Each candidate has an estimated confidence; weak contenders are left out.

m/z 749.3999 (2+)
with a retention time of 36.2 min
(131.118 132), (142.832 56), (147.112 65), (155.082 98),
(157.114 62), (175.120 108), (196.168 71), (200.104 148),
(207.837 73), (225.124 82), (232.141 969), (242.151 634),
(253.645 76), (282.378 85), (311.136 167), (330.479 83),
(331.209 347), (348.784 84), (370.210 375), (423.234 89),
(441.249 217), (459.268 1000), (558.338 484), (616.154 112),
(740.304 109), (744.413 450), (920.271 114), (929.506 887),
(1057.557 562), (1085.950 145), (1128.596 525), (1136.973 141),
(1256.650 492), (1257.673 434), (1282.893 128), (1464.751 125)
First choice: LQQAQGQWVQVGR - 0.99
Calculated mass: 1496.7848 Da; Bonds covered: 10 of 12; Protein match: Copine-7 (CPNE7, Q9UBL6); Organism: Homo sapiens; Observed mass: 1496.785 Da
Marked peaks:
mz,ion
175.120,y1
200.104,internal QA
225.124,b2-NH3
232.141,y2
242.151,b2
331.209,y3
370.210,b3
423.234,b4-H2O
441.249,b4
459.268,y4
558.338,y5
744.413,y6
929.506,y8
1057.557,y9
1128.596,y10
1256.650,y11

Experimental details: The material is from Homo sapiens. Fragment ions were generated by HCD.